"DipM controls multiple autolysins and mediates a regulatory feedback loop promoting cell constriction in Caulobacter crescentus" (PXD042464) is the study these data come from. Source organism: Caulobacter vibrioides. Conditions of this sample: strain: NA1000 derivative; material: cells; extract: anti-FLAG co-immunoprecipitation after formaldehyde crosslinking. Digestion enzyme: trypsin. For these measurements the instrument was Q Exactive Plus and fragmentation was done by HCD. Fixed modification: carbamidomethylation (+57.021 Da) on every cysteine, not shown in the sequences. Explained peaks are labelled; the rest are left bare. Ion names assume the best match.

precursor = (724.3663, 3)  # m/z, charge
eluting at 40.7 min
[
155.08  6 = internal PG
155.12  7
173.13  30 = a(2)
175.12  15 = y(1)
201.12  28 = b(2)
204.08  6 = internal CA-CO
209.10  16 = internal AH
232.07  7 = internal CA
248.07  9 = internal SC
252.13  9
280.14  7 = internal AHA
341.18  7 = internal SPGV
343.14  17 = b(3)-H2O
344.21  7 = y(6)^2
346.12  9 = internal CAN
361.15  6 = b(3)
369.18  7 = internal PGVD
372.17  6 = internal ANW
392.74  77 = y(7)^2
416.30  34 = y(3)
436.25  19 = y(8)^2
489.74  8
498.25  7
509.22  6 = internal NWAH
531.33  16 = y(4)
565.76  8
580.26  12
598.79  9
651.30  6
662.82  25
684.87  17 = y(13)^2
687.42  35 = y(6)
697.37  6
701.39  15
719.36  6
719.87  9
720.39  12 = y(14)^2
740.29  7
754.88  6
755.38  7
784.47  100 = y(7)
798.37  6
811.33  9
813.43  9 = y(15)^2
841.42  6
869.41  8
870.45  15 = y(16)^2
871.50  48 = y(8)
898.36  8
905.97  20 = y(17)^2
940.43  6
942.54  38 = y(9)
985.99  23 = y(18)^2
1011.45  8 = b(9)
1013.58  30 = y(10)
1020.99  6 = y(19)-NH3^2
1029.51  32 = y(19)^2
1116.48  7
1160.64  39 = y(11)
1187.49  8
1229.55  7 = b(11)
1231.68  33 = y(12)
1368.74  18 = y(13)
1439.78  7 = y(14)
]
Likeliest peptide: LSCANWAHAFAASPGVDKLR 0.99
Modifications: only the fixed ones
Calculated monoisotopic mass: 2170.0742 Da
Taxon: Caulobacter vibrioides
Stretches of unproven order: G15-V16, K18-L19